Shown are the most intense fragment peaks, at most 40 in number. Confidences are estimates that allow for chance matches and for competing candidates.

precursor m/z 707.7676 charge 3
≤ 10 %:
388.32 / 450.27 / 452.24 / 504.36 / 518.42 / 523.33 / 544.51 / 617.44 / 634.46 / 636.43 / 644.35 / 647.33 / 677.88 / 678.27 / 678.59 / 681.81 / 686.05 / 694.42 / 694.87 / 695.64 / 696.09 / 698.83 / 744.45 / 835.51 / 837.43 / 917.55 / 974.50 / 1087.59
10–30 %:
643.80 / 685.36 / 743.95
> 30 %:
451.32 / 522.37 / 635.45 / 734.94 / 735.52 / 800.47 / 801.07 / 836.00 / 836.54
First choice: (+304.21)-LNNVTAGIQATVLAK(+304.21) 0.99
Molecular formula: C82[13C]14H167N21[15N]4O27 | Monoisotopic mass: 2120.2814 Da | Precursor error: -0.2 ppm | Bonds covered: 8 of 14 | From protein: Cystathionine beta-synthase (KY5_3275c, A0A291Q9Y4) | Residues: 19-33 | Order not shown by the fragments: L1-A6, Q9-A10
Assigned peaks: 734.94 (b(12)-H2O²⁺) | 836.00 (b(14)²⁺) | 800.47 (b(13)²⁺) | 451.32 (y(1)) | 635.45 (y(3)) | 522.37 (y(2)) | 743.95 (b(12)²⁺) | 685.36 (b(11)-H2O²⁺) | 643.80 (b(10)²⁺) | 636.43 (y(3) 13C) | 544.51 (b(8)²⁺) | 452.24 (y(1) 13C) | 835.51 (y(5)) | 1087.59 (b(8)) | 694.42 (b(11)²⁺) | 617.44 (y(3)-H2O) | 523.33 (y(2) 13C) | 974.50 (b(7)) | 917.55 (b(6))

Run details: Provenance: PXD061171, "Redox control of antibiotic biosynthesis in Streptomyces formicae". Source species: Streptomyces formicae. Conditions of this sample: material: whole-cell biomass; medium: SFM agar; time: 5 days growth. The protease here was trypsin. MS instrument: Orbitrap Eclipse | fragmentation: CID. Low-resolution MS/MS; allow 0.5 m/z on fragment masses.